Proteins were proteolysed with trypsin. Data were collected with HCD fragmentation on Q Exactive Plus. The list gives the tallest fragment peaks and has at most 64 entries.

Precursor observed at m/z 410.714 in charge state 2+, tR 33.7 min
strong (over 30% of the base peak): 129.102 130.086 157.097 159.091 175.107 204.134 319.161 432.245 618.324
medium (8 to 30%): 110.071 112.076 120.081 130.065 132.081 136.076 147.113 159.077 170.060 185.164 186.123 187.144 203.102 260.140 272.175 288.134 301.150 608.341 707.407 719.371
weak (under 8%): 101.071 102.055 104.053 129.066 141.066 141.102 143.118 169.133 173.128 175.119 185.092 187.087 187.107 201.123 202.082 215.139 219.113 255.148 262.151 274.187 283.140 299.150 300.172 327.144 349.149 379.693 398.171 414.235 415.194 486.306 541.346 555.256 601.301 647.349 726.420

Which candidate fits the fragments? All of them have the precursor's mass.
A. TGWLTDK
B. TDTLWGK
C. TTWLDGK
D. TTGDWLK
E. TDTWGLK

C = TTWLDGK. Count of matched b and y ions: 3 for A, 3 for B, 7 for C, 4 for D and 2 for E.

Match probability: 99%
Peak annotations: {"130.086": "y1-NH3", "204.134": "y2", "175.107": "a2", "618.324": "y5", "319.161": "y3", "159.091": "imm(W)", "432.245": "y4", "129.102": "y1-H2O", "203.102": "b2", "147.113": "y1", "272.175": "WL-CO internal", "301.150": "y3-H2O", "186.123": "y2-H2O", "719.371": "y6", "288.134": "TW internal", "260.140": "TW-CO internal", "185.092": "b2-H2O", "601.301": "y5-NH3", "187.107": "y2-NH3", "300.172": "WL internal", "415.194": "WLD internal", "414.235": "y4-H2O"}